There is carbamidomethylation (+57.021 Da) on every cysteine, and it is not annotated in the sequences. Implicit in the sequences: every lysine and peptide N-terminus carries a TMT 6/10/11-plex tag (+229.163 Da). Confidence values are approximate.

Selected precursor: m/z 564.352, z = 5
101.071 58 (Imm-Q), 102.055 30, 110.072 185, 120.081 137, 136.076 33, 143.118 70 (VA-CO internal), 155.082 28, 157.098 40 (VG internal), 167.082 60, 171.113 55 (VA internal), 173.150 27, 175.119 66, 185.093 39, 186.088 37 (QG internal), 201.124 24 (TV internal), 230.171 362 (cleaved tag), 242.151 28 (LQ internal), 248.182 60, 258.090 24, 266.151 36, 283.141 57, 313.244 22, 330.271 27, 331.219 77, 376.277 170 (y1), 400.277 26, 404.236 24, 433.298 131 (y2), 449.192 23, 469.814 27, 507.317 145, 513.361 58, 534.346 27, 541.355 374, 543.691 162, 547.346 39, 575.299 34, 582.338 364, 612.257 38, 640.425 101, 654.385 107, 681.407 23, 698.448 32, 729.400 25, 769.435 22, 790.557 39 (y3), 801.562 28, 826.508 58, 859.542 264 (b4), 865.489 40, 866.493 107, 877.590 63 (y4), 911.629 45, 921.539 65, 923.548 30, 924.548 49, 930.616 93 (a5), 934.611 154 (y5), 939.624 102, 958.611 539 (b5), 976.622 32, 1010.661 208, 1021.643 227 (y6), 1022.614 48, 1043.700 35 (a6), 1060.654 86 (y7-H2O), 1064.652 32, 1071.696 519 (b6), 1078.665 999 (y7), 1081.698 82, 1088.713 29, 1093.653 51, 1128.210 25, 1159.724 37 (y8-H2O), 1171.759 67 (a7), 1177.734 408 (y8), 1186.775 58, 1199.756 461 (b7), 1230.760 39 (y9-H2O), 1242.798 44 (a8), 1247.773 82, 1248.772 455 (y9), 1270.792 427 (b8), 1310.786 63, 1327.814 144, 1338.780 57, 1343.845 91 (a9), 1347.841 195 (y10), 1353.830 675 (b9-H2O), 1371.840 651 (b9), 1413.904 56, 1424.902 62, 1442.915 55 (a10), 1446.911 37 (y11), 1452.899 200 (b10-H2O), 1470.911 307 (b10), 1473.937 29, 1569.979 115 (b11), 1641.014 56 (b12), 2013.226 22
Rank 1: SQGKVLQATVVAVGSGSKGK
Certainty: 99%
Molecular formula: C113[13C]16H225N29[15N]4O35; Share of listed intensity explained: 67%; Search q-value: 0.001; Protein's organism: Homo sapiens; Measured neutral mass: 2816.724 Da; Order not shown by the fragments: S1-K4

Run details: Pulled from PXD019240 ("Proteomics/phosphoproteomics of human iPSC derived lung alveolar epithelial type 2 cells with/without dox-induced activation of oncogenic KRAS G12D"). Source organism: Homo sapiens. Recorded for this sample: strain: iPSC line with NKX2-1 GFP and SFTPC tdTomato reporters; material: iPSC-derived alveolar epithelial type 2 cells; genotype: doxycycline-inducible KRAS G12D in AAVS1; extract: whole proteome; tmt mix: doxycycline vs vehicle. Protein cleavage by trypsin. For these measurements the instrument was Q Exactive HF-X. Note that fragments of known charge are reported as if singly charged.